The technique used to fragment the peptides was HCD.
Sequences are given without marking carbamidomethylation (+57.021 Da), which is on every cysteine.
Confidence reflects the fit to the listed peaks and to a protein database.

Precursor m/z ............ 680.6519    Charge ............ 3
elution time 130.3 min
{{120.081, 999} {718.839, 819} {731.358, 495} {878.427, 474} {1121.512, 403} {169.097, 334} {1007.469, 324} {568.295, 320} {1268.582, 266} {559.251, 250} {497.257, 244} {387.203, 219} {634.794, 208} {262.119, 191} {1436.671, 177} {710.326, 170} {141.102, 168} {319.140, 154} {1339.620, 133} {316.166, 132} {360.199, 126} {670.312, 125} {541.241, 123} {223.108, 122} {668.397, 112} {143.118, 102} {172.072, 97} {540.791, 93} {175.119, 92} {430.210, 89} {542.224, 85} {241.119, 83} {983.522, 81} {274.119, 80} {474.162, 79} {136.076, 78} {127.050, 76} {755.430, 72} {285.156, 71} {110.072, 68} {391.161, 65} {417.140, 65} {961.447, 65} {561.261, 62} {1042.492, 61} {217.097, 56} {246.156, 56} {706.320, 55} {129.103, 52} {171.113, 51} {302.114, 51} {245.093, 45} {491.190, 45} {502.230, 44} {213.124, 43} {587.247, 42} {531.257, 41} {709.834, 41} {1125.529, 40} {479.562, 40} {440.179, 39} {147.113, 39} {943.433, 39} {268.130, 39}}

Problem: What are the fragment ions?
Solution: Imm-F 120.081, y12^2+ 718.839, y6 731.358, y7 878.427, y9 1121.512, int PA 169.097, y8 1007.469, y5 568.295, y10 1268.582, int PAFNE 559.251, y4 497.257, y10^2+ 634.794, int FN 262.119, y12 1436.671, y12-NH3^2+ 710.326, int PA-CO 141.102, int FNG 319.140, y11 1339.620, int PAF 316.166, y3 360.199, y11^2+ 670.312, int GL-CO 143.118, int NG 172.072, y1 175.119, int PAFN 430.210, b5-NH3 474.162, Imm-Y 136.076, int NGL 285.156, Imm-H 110.072, int FNE 391.161, b4-NH3 417.140, y9^2+ 561.261, y2 246.156, int PAFNEF 706.320, int GL 171.113, b3-H2O 302.114, b5 491.190, b6-NH3 587.247, y12-H2O^2+ 709.834, int EFY 440.179

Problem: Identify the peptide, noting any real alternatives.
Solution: GDFNGLPAFNEFYAHNAR (prob. 99%)

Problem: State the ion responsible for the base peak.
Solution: The peak at m/z 120.081 is assigned to Imm-F, which represents the immonium ion of phenylalanine.